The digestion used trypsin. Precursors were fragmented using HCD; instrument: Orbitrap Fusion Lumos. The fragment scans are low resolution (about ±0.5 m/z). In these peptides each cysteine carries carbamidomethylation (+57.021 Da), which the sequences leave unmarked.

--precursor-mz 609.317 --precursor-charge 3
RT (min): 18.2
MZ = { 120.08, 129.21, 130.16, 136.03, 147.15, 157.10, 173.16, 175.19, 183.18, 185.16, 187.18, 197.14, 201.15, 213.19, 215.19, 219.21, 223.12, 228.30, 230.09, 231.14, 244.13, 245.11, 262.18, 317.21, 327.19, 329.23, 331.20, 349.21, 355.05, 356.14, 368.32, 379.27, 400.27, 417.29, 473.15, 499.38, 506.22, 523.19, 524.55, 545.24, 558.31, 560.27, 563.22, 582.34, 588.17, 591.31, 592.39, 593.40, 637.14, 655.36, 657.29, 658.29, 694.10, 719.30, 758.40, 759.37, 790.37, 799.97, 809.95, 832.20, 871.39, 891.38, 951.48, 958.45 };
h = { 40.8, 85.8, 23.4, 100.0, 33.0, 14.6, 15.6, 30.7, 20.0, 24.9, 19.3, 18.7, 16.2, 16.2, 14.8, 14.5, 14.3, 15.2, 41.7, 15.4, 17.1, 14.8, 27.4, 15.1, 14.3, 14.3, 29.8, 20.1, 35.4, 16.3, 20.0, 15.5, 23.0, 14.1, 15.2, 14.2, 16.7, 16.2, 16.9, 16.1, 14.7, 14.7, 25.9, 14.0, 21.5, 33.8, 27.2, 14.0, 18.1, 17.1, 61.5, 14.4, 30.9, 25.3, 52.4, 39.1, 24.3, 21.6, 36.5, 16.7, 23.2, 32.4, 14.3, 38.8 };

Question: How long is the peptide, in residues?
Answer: 15 amino acid residues.

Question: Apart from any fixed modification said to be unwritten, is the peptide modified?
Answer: Yes, specifically oxidation on M2.

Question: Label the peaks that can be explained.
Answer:
mz,ion
129.21,y1-H2O
136.03,immonium Y
147.15,y1
317.21,y3
473.15,y8^2
506.22,b8^2 or y13^3
558.31,y5
637.14,y11^2
694.10,y12^2
758.40,y13^2

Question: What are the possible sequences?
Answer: YM[+15.9949]ENSLKEQEKLGIK - 99%